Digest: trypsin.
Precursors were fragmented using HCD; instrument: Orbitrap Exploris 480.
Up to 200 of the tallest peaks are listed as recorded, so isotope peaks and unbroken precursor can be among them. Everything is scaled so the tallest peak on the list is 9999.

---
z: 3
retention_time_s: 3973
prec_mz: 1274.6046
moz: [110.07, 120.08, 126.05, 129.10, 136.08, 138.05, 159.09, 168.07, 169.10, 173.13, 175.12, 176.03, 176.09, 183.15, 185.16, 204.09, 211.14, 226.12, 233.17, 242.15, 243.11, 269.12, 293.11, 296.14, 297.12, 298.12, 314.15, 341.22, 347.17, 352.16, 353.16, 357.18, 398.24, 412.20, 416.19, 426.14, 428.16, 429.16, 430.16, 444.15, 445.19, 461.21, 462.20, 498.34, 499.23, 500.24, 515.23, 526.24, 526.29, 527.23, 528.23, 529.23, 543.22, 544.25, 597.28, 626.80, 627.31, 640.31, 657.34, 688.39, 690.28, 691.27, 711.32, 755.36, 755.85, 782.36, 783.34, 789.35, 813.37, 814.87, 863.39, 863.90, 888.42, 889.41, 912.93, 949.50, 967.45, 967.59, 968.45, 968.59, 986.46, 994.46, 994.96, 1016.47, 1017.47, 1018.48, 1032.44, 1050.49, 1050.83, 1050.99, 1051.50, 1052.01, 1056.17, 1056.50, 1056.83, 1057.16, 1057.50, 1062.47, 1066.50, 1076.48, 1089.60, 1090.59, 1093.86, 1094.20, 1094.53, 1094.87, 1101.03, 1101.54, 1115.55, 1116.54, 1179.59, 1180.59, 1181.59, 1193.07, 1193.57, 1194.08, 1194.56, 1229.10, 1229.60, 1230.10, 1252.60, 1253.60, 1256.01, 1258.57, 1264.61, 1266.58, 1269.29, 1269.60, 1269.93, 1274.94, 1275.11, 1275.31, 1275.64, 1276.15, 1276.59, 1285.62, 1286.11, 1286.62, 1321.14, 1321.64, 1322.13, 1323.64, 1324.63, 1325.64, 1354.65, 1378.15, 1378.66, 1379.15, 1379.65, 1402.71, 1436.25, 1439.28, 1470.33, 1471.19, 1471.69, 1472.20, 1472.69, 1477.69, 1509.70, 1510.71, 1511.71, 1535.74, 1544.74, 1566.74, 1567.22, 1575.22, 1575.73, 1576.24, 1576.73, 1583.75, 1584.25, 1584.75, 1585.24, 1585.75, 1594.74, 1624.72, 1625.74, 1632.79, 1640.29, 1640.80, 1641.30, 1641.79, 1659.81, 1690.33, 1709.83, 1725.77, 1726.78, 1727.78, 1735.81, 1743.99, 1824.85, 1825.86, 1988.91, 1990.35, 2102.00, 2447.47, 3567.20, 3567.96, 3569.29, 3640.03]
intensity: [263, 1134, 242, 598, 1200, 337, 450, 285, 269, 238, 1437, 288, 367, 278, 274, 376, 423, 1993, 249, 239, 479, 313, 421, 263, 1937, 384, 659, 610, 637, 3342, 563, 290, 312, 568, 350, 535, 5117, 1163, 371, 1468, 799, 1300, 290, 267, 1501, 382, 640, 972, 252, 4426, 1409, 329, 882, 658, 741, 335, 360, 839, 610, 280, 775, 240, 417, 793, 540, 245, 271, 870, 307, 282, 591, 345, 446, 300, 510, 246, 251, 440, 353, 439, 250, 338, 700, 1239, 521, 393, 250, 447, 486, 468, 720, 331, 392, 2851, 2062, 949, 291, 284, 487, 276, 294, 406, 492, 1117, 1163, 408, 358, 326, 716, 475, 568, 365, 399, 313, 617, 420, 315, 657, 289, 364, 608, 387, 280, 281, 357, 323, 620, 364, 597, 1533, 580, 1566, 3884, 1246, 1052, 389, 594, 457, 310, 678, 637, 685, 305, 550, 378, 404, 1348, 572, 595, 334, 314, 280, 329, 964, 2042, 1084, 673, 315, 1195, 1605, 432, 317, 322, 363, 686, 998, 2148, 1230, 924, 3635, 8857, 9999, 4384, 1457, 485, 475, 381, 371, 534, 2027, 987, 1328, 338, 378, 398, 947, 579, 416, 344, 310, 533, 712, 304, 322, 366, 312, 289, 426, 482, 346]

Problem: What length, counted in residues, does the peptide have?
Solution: It contains 35 residues.

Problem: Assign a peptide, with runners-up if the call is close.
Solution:
1. (-17.03)-QNAM(+15.99)VLPQWNANANAVLYVTDGEAHVQVVNDNGDR	99%

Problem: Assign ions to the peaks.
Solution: y29(2+) 13C2 at 1584.75, y29(2+) 13C at 1584.25, y29(2+) 13C3 at 1585.24, y29(2+) at 1583.75, y29-NH3(2+) 13C at 1575.73, y27(2+) 13C at 1471.69, b3 at 297.12, y14 13C at 1510.71, b4 at 444.15, y1 at 175.12, y4 at 461.21, y9 at 1016.47, y29-NH3(2+) 13C2 at 1576.24, Y immonium at 136.08, y14 at 1509.70, y27(2+) 13C2 at 1472.20, y29-NH3(2+) at 1575.22, internal PQWN at 526.24, y27(2+) at 1471.19, y16 at 1725.77, y29-NH3(2+) 13C3 at 1576.73, b5 at 543.22, y7 at 789.35, y14(2+) at 755.36, y6 at 690.28, internal PQWNA at 597.28, y10 at 1115.55, y17 13C at 1825.86, y18(2+) 13C at 994.96, y12 at 1323.64, y25(2+) 13C at 1321.64, y27(2+) 13C3 at 1472.69, a5 at 515.23, y3 at 347.17, y25(2+) 13C2 at 1322.13, y22(2+) 13C at 1193.57, y11 at 1252.60, y24(2+) 13C at 1286.11, y16(2+) at 863.39, y16 13C at 1726.78, internal PQW at 412.20, y14(2+) 13C at 755.85, b4-H2O at 426.14, y30(2+) at 1640.29, y17 at 1824.85, y9 13C at 1017.47, y17(2+) at 912.93, y15 at 1624.72, y24(2+) 13C2 at 1286.62, W immonium at 159.09, y8 at 888.42, y14 13C2 at 1511.71, y22(2+) 13C2 at 1194.08, internal PQWNAN at 711.32, y16 13C2 at 1727.78, y26(2+) at 1378.15, y9 13C2 at 1018.48, y24(2+) at 1285.62, y11 13C at 1253.60, b3 13C at 298.12, y11(2+) 13C at 627.31, y16(2+) 13C at 863.90, y18(2+) at 994.46, y11(2+) at 626.80, y22(2+) at 1193.07, a3 at 269.12, internal NAVL at 398.24, y25(2+) at 1321.14, H immonium at 110.07

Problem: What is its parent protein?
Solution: Cruciferin BnC1 (BnC1, P33523, Brassica napus), residues 356 to 390 (other genes whose proteins hold it: 7).